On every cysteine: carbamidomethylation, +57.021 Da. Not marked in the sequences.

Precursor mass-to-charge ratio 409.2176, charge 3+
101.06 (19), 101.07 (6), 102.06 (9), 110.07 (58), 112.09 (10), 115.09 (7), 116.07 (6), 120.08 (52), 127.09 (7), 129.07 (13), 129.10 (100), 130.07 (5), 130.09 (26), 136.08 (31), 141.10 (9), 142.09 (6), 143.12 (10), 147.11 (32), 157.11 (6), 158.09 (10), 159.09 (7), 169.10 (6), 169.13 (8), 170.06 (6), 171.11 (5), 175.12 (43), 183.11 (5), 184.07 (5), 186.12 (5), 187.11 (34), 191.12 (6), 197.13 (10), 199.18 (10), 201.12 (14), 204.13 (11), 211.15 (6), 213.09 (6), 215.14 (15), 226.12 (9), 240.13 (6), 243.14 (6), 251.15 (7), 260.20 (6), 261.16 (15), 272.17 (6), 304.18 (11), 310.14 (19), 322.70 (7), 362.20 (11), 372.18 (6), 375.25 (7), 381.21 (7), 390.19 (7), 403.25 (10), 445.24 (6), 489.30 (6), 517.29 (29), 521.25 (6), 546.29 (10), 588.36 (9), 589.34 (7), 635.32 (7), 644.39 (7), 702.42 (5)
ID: RFVNVTM(ox)TGGK
Probability correct: 99%
Mods: oxidation on M7
Formula: C52H88N16O16S
Calculated monoisotopic mass: 1224.6285 Da
Backbone bonds with an ion: 7 of 10
Protein match: 40S ribosomal protein S30 (NCU09089, V5INR8)
Species: Neurospora crassa
Residues the ladder does not order: R1-F2, V5-M7
Assigned peaks:
| m/z | ion |
|---|---|
| 147.11 | y1 |
| 204.13 | y2 |
| 261.16 | y3 |
| 362.20 | y4 |
| 304.18 | b2 |
| 403.25 | b3 |
| 517.29 | b4 |
| 129.10 | y1-H2O |
| 130.09 | y1-NH3 |
| 186.12 | y2-H2O |
| 187.11 | y2-NH3 |
| 445.24 | y5-CH4SO |
| 546.29 | y6-CH4SO |
| 375.25 | a3 |
| 489.30 | a4 |
| 112.09 | imm. R-NH3 |
| 120.08 | imm. F |

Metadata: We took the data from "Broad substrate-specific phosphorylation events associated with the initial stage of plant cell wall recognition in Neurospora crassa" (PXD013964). organism=Neurospora crassa. The protease used was trypsin. The instrument in this experiment was Q Exactive.